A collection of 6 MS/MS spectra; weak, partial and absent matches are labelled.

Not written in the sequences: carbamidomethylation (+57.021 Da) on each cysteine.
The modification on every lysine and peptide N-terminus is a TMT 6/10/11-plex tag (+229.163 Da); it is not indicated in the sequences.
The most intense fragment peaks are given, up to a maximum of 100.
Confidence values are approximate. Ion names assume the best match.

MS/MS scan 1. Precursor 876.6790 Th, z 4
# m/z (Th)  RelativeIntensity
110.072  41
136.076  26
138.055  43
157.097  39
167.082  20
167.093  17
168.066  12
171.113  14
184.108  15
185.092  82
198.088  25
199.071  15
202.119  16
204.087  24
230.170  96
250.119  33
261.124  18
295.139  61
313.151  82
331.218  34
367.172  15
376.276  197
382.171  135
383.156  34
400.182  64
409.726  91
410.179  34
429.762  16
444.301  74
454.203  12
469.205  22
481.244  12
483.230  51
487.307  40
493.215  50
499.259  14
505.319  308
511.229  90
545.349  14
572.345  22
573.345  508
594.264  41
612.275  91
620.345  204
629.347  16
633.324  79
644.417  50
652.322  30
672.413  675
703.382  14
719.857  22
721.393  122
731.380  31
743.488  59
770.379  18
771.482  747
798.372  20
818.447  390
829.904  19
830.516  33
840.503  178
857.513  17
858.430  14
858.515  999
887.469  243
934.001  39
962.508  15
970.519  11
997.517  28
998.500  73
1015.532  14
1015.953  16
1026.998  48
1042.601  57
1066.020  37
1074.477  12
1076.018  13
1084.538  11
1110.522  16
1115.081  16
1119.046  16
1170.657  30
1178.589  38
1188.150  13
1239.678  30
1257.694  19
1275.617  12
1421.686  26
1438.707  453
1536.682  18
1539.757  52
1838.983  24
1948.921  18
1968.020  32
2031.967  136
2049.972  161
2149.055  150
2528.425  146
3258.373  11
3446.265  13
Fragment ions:
y1 376.276
y2 505.319
y3 620.345
y4 721.393
y5 818.447
y5++ 409.726
y10 1536.682
y17++ 1074.477
b1 331.218
b2 444.301
b3 573.345
b4 672.413
b5 771.482
b6 858.515
b8 1042.601
b9 1170.657
b10 1257.694
b18 1968.020
y2-H2O 487.307
y4-H2O 703.382
y6-H3PO4 887.469
y7-H3PO4 1015.532
y8-H3PO4 1178.589
y10-H3PO4 1438.707
y10-H3PO4++ 719.857
y11-H3PO4 1539.757
y11-H3PO4++ 770.379
y16-H3PO4 1948.921
y17-H3PO4 2049.972
y18-H3PO4 2149.055
b6-H2O 840.503
b10-H2O 1239.678
a3 545.349
a4 644.417
a5 743.488
a6 830.516
internal SP-CO 157.097
internal SP-H2O 167.082
internal SP 185.092
internal PY 261.124
internal PSQ-H2O 295.139
internal PSQ 313.151
internal AGHT 367.172
internal SPSQ 400.182
immonium H 110.072
immonium Y 136.076
cleaved tag 230.170
What it could be:
- TLEVVSPSQSVTGSAGHTPYYQS[Phospho]PTDEK (confident, 99%)
Elemental formula: C144[13C]8H238N35[15N]2O55P
Backbone bonds with an ion: 16 of 27
Measured neutral mass: 3502.687 Da
Residues whose order the peaks leave open: P7-S8, T12-T18, P19-S23

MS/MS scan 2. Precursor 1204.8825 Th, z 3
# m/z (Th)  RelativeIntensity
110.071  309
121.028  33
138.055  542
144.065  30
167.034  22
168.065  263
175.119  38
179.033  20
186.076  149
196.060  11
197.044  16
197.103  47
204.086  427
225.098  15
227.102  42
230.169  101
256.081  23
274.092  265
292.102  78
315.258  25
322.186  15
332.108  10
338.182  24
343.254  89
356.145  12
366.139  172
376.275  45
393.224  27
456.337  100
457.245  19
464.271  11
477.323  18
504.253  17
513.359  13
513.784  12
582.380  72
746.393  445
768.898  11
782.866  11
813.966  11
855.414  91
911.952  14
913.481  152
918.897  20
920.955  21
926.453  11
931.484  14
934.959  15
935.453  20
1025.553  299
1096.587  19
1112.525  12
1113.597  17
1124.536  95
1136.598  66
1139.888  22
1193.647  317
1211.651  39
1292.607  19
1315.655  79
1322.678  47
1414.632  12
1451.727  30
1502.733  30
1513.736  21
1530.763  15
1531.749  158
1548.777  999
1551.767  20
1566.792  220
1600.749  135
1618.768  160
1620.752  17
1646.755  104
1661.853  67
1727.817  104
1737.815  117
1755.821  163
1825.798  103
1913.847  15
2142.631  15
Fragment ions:
y1 175.119
y2 322.186
y3 393.224
y6 746.393
y14 1646.755
b1 343.254
b2 456.337
b3 513.359
b8 1124.536
y4-NH3 504.253
y9-H3PO4 1025.553
y10-H3PO4 1096.587
y11-H3PO4 1193.647
y12-H3PO4 1322.678
y13-H3PO4 1451.727
y14-H3PO4 1548.777
y15-H3PO4 1661.853
y25-H2O++ 1414.632
b4-H3PO4 582.380
b7-H3PO4 913.481
b9-H3PO4 1113.597
b11-H3PO4 1315.655
b14-H3PO4 1618.768
b15-H3PO4 1755.821
b16-H3PO4++ 934.959
b19-H3PO4++ 1112.525
a1 315.258
internal SH-CO 197.103
internal SH 225.098
internal PE 227.102
internal SED 332.108
internal SHL 338.182
internal PEE 356.145
immonium H 110.071
cleaved tag 230.169
b16-H3PO4++ M+1 935.453
What it could be:
- LLGS[Phospho]SEDLSSDSESHLPEEPAPLS[Phospho]PQQAFR (likely, 75%)
- LLGSS[Phospho]EDLSSDSESHLPEEPAPLS[Phospho]PQQAFR (unlikely, 20%)
Measured neutral mass: 3611.626 Da

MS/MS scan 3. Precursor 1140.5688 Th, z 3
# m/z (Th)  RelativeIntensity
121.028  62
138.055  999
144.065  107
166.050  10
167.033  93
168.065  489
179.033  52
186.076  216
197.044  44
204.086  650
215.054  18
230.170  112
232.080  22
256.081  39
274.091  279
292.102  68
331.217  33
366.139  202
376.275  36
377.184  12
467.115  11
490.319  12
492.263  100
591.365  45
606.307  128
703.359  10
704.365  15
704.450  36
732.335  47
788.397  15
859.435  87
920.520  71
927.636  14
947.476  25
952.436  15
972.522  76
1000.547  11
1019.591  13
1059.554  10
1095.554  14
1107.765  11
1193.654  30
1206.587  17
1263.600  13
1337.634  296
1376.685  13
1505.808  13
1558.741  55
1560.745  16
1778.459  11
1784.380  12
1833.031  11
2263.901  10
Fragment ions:
y1 376.275
y2 490.319
y3 591.365
y4 704.450
y6 920.520
y7 1019.591
y9 1193.654
b1 331.217
b6 788.397
b7 859.435
b8 972.522
b9 1059.554
b10 1206.587
b11 1263.600
b12 1376.685
cleaved tag 230.170
What it could be:
- TPGESSAISM[Oxidation]GIVSVSS[Phospho]PDVSSVSELTNK (possible, 60%)
- TPGESSAISM[Oxidation]GIVS[Phospho]VSSPDVSSVSELTNK (unlikely, 15%)
- TPGESSAISM[Oxidation]GIVSVS[Phospho]SPDVSSVSELTNK (unlikely, 15%)
Measured neutral mass: 3418.685 Da

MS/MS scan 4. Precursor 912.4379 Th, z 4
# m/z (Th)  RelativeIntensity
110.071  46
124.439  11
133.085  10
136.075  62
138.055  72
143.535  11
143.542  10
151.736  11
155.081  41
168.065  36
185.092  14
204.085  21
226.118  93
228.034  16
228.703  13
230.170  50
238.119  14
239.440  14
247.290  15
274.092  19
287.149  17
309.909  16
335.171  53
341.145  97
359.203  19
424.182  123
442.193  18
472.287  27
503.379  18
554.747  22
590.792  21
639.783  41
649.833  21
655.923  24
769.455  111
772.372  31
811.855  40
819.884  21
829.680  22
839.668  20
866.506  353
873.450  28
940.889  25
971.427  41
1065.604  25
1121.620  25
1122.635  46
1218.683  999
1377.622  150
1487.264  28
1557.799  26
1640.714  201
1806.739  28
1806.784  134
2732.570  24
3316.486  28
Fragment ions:
y3 359.203
y4 472.287
y7 769.455
y8 866.506
y11 1121.620
y12 1218.683
y31 3316.486
b7 971.427
b8++ 554.747
b13 1640.714
b7-H3PO4 873.450
b10-H2O++ 639.783
b11-H2O 1377.622
b13-H2O++ 811.855
b15-H2O 1806.784
internal PG 155.081
internal PS 185.092
internal PQ 226.118
internal PQD 341.145
internal PQDT 442.193
immonium H 110.071
immonium Y 136.075
cleaved tag 230.170
What it could be:
- TSSDS[Phospho]ALHTSVMNPSPQDTYPGPTPPSILPSR (unlikely, 35%)
- TS[Phospho]SDSALHTSVMNPSPQDTYPGPTPPSILPSR (unlikely, 20%)
- TSS[Phospho]DSALHTSVMNPSPQDTYPGPTPPSILPSR (unlikely, 20%)
- T[Phospho]SSDSALHTSVMNPSPQDTYPGPTPPSILPSR (unlikely, 15%)
Measured neutral mass: 3645.722 Da

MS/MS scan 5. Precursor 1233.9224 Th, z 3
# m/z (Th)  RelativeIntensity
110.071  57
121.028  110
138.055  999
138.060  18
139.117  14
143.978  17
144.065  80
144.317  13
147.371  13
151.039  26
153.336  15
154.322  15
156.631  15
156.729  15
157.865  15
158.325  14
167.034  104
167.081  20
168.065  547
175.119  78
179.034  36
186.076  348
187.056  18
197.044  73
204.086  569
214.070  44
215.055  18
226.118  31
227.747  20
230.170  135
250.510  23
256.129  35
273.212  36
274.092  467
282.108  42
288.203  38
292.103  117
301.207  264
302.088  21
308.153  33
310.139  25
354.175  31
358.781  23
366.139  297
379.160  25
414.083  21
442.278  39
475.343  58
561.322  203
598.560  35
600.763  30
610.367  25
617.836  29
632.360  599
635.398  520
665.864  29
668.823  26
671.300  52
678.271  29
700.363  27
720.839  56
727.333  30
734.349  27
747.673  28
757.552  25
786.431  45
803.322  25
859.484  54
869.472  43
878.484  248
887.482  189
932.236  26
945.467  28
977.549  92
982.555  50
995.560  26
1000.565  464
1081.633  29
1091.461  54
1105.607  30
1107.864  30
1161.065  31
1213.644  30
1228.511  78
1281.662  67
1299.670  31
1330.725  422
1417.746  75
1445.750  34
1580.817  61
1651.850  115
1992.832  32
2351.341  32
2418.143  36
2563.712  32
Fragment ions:
y1 175.119
y2 288.203
y5 635.398
y7 878.484
y8 977.549
y9 1105.607
y11 1330.725
y11++ 665.864
y12 1417.746
y13 1580.817
y14 1651.850
y21++ 1161.065
b1 301.207
b3 561.322
b4 632.360
b6 786.431
b7 887.482
b8 1000.565
b7-H2O 869.472
b8-H2O 982.555
b11-H3PO4 1281.662
a1 273.212
a7 859.484
internal PQ 226.118
internal PGT 256.129
internal PPD 310.139
internal PQQ 354.175
immonium H 110.071
cleaved tag 230.170
What it could be:
- APYAPGTLPDS[Phospho]PPDSGSEAYSPQQVNEPHLLR (likely, 70%)
- APYAPGTLPDSPPDS[Phospho]GSEAYSPQQVNEPHLLR (unlikely, 15%)
- APYAPGTLPDSPPDSGS[Phospho]EAYSPQQVNEPHLLR (unlikely, 10%)
Measured neutral mass: 3698.745 Da

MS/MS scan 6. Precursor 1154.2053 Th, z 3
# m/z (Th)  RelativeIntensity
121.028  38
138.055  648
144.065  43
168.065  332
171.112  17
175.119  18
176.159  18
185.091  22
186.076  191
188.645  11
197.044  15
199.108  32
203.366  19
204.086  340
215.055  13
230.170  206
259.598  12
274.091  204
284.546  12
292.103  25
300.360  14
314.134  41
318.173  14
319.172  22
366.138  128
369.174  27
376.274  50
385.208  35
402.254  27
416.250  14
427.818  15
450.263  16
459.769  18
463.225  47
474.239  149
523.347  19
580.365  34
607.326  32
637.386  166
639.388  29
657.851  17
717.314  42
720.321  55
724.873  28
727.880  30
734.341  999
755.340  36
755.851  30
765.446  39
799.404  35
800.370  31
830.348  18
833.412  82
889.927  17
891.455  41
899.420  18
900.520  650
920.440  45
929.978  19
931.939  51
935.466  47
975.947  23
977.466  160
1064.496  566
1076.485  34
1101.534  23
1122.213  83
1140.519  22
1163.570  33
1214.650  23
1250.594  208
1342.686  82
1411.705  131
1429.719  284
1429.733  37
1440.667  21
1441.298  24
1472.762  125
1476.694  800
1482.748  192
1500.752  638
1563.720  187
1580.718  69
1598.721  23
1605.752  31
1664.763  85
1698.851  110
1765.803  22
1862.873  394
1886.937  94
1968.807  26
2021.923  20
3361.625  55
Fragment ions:
y1 175.119
y3 319.172
y5 463.225
y8 734.341
y9 833.412
y10 920.440
y11 977.466
y12 1064.496
y13 1163.570
y14 1250.594
y16 1476.694
y17 1563.720
y18 1664.763
y19 1765.803
y20 1862.873
y20++ 931.939
b2 474.239
b3++ 416.250
b8 1440.667
b10 1598.721
y8-NH3 717.314
b4-H3PO4 900.520
b7-H3PO4++ 607.326
b8-H3PO4 1342.686
b9-H3PO4 1429.719
b9-H2O++ 755.340
b10-H3PO4 1500.752
b10-H2O 1580.718
b11-H3PO4++ 799.404
b12-H3PO4 1698.851
b12-H2O++ 889.927
b14-H3PO4 1886.937
b17-H2O++ 1140.519
internal PT-CO 171.112
internal PS 185.091
internal PT 199.108
internal PSE 314.134
cleaved tag 230.170
What it could be:
- EDKS[Phospho]PSEESAPTTSPESVSGSVPSSGSSGR (possible, 55%)
- EDKSPS[Phospho]EESAPTTSPESVSGSVPSSGSSGR (possible, 40%)
Measured neutral mass: 3459.594 Da

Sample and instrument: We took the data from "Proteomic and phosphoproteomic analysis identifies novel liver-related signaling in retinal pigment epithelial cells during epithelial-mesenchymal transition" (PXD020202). Source species: Homo sapiens. The study examines early signaling and protein abundance changes during epithelial-mesenchymal transition of human induced pluripotent stem cell-derived retinal pigment epithelium monolayers. EMT was induced by enzymatic dissociation or by co-treatment with TGF-beta and TNF-alpha, and the proteome and phosphoproteome were measured at 1 hour and 12 hours. Ten samples were multiplexed with TMT 10-plex. Enzyme: trypsin. Instrument: Q Exactive. The software merged each recognised isotope cluster into one peak at charge 1.